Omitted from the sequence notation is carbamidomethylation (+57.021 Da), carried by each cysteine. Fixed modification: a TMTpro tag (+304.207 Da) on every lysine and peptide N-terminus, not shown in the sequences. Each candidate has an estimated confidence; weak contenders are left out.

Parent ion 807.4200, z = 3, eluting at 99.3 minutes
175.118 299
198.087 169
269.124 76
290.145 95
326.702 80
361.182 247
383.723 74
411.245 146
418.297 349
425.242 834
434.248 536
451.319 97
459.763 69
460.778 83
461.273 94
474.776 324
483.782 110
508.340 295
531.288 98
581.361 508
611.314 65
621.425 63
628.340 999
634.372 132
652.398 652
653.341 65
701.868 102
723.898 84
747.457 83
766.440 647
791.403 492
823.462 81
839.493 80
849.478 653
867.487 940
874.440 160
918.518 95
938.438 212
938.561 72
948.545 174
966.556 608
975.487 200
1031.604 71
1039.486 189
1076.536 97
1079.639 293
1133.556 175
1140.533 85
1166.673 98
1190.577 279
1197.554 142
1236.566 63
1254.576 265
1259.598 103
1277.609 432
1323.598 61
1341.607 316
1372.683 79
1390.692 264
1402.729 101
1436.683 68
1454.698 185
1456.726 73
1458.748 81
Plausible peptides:
1. LYANTVLSGGTTM[+15.9949]YPGIADR, very high
Molecular formula: C100[13C]7H171N25[15N]2O34S
Monoisotopic mass: 2419.2378 Da
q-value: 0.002
Precursor neutral mass: 2419.238 Da
Peptide ends: one end was not made by the enzyme
Assignments:
y1 +R 175.118
y2 +D 290.145
y3 +A 361.182
y5 +GI 531.288
y6 +P 628.340
y7 +Y 791.403
y8 +M[+15.9949] 938.438
y9 +T 1039.486
y10 +T 1140.533
y11 +G 1197.554
y12 +G 1254.576
y13 +S 1341.607
y14 +L 1454.698
b1 +L 418.297
b2 +Y 581.361
b3 +A 652.398
b4 +N 766.440
b5 +T 867.487
b6 +V 966.556
b7 +L 1079.639
b8 +S 1166.673
y6-NH3 611.314
y8-CH4SO 874.440
y9-CH4SO 975.487
y10-CH4SO 1076.536
y11-CH4SO 1133.556
y12-CH4SO 1190.577
y12-H2O 1236.566
y13-CH4SO 1277.609
y13-H2O 1323.598
y14-CH4SO 1390.692
y14-H2O 1436.683
b5-H2O 849.478
b6-H2O 948.545
a5 839.493
a6 938.561

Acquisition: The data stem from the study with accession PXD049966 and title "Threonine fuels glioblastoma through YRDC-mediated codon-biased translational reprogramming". Sample organism: Homo sapiens. Conditions of this sample: strain: GSC456; material: glioblastoma stem cells; health: glioblastoma; fraction: 04. Digested with trypsin. Mass spectrometer: Orbitrap Fusion Lumos. Fragmentation method: HCD.